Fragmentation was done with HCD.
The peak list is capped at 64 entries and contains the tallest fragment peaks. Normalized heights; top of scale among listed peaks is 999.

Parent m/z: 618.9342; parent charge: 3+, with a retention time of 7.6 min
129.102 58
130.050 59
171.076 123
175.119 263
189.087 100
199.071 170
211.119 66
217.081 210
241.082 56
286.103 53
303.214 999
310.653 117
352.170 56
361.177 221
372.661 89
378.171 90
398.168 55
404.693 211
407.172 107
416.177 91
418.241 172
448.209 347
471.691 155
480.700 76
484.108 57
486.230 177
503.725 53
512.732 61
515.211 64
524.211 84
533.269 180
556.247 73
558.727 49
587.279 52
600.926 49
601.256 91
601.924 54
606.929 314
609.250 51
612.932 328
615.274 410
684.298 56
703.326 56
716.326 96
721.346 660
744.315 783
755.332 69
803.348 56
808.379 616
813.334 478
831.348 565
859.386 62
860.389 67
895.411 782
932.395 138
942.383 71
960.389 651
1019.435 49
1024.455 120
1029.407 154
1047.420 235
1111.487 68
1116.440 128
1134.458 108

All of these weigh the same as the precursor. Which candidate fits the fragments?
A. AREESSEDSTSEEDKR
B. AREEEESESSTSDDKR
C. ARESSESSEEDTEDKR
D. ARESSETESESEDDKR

B = AREEEESESSTSDDKR.

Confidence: 90%
Ions assigned:
303.214	y2
744.315	b6
895.411	y8
721.346	y6
960.389	b8
808.379	y7
831.348	b7
813.334	b7-H2O
615.274	b5
448.209	y8++
612.932	parent-H2O+++
175.119	y1
1047.420	b9
361.177	y6++
404.693	y7++
217.081	internal-ES
533.269	y4
486.230	b4
418.241	y3
199.071	internal-ES-H2O
471.691	b8-H2O++
1029.407	b9-H2O
932.395	a8
1116.440	b10-H2O
171.076	internal-ST-H2O
1024.455	y9
310.653	y5++
1134.458	b10
407.172	b7-H2O++
189.087	internal-ST
416.177	b7++
372.661	b6++
524.211	b9++
480.700	b8++
556.247	y10++
942.383	b8-H2O
1111.487	y10
211.119	b2-NH3
515.211	b9-H2O++
512.732	y9++
352.170	y6-H2O++
803.348	a7
503.725	y9-H2O++
587.279	a5
609.250	b11-H2O++
558.727	b10-H2O++